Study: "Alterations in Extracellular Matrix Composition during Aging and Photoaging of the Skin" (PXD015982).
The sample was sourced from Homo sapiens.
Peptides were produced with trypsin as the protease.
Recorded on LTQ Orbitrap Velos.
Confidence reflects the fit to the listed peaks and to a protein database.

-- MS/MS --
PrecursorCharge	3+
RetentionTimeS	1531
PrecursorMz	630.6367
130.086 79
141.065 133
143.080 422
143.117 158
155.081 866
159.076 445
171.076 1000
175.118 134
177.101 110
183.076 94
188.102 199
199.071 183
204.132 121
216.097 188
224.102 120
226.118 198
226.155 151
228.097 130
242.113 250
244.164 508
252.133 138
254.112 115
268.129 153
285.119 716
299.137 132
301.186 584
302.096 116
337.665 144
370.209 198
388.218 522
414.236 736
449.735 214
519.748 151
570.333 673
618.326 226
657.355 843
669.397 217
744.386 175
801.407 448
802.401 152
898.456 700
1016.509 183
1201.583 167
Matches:
1. DGPPGPAGNTGAPGSP(+15.99)GVSGPK - 0.40
Measured neutral mass: 1888.888 Da
Peak annotations:
y1-NH3	130.086
GPA internal	226.118
y2-H2O	226.155
a3	242.113
y2	244.164
GPP internal	252.133
y3	301.186
y4-H2O	370.209
y4	388.218
y10^2	449.735
y7	657.355
y8	744.386
y9	801.407
y10	898.456